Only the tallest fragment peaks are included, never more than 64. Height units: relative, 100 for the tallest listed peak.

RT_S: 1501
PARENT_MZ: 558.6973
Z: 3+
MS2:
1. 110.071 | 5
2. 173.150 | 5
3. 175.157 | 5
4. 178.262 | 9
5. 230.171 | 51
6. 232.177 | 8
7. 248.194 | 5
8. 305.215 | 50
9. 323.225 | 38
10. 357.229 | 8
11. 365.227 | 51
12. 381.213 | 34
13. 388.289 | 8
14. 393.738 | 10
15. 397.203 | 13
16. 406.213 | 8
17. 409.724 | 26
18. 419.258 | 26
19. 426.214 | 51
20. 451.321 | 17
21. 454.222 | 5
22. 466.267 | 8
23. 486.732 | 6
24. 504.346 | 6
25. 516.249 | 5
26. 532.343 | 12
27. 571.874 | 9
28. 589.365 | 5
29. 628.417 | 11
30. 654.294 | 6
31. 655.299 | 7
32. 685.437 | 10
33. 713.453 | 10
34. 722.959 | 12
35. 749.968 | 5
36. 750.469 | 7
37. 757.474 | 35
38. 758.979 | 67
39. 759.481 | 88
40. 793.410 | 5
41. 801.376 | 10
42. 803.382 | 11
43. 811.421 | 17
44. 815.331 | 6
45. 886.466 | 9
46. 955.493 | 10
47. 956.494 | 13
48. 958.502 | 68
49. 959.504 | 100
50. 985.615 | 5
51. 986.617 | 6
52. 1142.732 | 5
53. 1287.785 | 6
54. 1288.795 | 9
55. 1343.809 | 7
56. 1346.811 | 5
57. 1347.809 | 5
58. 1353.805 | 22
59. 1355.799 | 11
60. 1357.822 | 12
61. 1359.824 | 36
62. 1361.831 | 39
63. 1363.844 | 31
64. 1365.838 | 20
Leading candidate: [+304.2071]-NIGTTK[+304.2071]K[+304.2071]
Chance of being right: 70%
Also possible: [+304.2071]-NLGTTK[+304.2071]K[+304.2071], probability 20%
Mass alone cannot separate the I and L versions.
Precursor neutral mass: 1673.070 Da
Annotated peaks (top candidate): whole tag at 305.215 | b1+ at 419.258 | y1+ at 451.321 | a2+ at 504.346 | b2+ at 532.343 | y5++ at 571.874 | b3+ at 589.365 | y6++ at 628.417 | y5+ at 1142.732

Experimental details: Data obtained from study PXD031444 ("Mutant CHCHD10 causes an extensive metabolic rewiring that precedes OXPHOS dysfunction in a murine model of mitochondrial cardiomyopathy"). Sample origin: Mus musculus. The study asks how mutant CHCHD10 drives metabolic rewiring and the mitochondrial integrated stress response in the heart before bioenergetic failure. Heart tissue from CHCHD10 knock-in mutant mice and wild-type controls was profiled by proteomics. Conditions of this sample: material: heart. Digestion of the proteins employed trypsin. Measured on Orbitrap Fusion Lumos (HCD).